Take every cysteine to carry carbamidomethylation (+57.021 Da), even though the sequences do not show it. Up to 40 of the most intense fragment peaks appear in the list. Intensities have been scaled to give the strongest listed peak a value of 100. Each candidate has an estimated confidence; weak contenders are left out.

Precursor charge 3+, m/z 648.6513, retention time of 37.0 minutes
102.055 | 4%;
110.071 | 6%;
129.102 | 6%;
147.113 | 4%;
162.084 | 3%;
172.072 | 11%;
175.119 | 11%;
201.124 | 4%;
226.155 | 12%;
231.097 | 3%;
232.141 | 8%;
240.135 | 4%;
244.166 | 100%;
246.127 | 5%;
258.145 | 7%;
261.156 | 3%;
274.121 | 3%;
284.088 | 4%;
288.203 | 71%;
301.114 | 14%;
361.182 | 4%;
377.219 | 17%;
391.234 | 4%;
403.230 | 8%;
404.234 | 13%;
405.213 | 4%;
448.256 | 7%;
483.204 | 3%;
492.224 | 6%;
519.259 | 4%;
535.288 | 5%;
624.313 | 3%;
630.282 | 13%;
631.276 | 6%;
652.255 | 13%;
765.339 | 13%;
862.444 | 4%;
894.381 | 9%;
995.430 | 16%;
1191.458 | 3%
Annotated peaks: 147.113 -> y(1) +K; 261.156 -> y(2) +N; 624.313 -> y(12)++; 483.204 -> b(4); 129.102 -> y(1)-H2O; 102.055 -> imm. E; 110.071 -> imm. H
Best match: MDVHITPGTHASEHAVNK
Confidence in the match: 0.60
Alternatives: nothing close
Apparently also in the isolation window: NGETELCMEGR, charge 2, m/z 648.27; its peaks: 172.072 -> b(2); 175.119 -> y(1); 232.141 -> y(2); 301.114 -> b(3); 361.182 -> y(3); 492.224 -> y(4); 652.255 -> y(5); 765.339 -> y(6); 894.381 -> y(7); 995.430 -> y(8)

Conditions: Species in the dataset: Homo sapiens and Mus musculus. Sample conditions: material: pancreatic islets. The digest was prepared with trypsin. Instrument = Q Exactive; fragmentation = HCD.